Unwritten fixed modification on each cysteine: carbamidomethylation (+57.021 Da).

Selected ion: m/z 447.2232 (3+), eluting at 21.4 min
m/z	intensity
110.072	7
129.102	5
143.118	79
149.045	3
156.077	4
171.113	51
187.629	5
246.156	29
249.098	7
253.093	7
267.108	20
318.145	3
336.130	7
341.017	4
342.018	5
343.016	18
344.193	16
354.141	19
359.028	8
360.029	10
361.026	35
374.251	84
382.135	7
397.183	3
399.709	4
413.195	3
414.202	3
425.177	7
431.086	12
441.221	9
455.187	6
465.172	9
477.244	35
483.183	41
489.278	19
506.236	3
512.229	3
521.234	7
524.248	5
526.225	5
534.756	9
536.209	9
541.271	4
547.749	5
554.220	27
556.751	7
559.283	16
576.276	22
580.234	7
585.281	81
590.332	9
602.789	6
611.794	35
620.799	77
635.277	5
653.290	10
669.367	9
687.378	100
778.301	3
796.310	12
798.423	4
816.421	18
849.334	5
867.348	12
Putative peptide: VATDHEPTDARK (0.99)
PTMs: none
Elemental formula: C55H90N18O21
Matched intensity: 74%
Bonds covered: 8 of 11
From protein: Glutamyl aminopeptidase (ENPEP, Q07075)
Protein's organism: Homo sapiens
Observed mass: 1338.648 Da
Order not fixed by the main ion series: P7-T8, A10-K12
Fragment ions:
y3: 374.25
y3^2: 187.63
y4: 489.28
y6: 687.38
y6^2: 344.19
y7: 816.42
y8^2: 477.24
y9^2: 534.76
y10^2: 585.28
y11^2: 620.80
y11^3: 414.20
b2: 171.11
b5: 524.25
b6: 653.29
y1-18: 129.10
y6-18: 669.37
y7-18^2: 399.71
y10-18^2: 576.28
y11-18^2: 611.79
b5-18: 506.24
b6-18: 635.28
b6-18^2: 318.15
a2: 143.12
precursor-18^3: 441.22
int. HE-18: 249.10
int. DH: 253.09
int. HE: 267.11
int. TDH-18: 336.13
int. TDH: 354.14
int. DHE: 382.14
int. ATDH: 425.18
int. TDHE: 483.18
int. PTDAR: 541.27
immonium H: 110.07

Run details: This sample is of Homo sapiens origin. Precursor fragmentation: HCD.